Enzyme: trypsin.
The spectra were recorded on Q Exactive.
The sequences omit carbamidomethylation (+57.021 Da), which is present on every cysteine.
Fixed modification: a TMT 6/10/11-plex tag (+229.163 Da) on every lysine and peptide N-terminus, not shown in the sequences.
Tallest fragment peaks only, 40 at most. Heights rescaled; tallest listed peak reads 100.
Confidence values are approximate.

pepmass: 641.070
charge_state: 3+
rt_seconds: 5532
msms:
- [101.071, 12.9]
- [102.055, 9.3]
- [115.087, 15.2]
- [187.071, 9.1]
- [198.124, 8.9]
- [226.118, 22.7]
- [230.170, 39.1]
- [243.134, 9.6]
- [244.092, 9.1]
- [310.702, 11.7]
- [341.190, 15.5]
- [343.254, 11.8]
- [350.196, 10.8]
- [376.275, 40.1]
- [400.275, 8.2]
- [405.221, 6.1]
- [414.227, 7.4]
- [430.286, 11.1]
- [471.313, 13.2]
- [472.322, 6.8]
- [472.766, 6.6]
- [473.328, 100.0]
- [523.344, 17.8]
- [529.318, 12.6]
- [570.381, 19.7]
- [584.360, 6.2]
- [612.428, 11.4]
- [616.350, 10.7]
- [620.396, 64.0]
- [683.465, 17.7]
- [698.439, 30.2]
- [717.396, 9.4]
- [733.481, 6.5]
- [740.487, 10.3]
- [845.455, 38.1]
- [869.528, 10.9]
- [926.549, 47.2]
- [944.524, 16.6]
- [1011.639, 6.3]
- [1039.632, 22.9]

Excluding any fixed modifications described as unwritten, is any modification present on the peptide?
None.

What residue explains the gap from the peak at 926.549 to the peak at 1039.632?
The residue mass of leucine or isoleucine (L/I) is 113.084, which matches the gap of 113.083.

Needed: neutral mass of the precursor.
1920.188 Da. Working: subtract the proton mass 1.00728 from the m/z, then multiply by 3.

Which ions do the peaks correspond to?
{"Q immonium": 101.07, "E immonium": 102.06, "int(GE)": 187.07, "int(PQ-CO)": 198.12, "int(PQ)": 226.12, "intact tag": 230.17, "int(GEG)": 244.09, "b1": 343.25, "y1": 376.28, "b2": 471.31, "y2": 473.33, "b3": 570.38, "y3-NH3": 584.36, "b4": 683.47, "y4": 698.44, "b5": 740.49, "b6": 869.53, "b7": 926.55, "a8": 1011.64, "b8": 1039.63}

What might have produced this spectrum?
LQVLGEGLLAPQPK
Posterior probability: 99%
Likely interfering peptide: VAESTQVLELPFK (3+, m/z 640.38): b2 400.28, y2 523.34, b3 529.32, b4 616.35, y3 620.40, b5 717.40, y4 733.48, b6 845.46, b7 944.52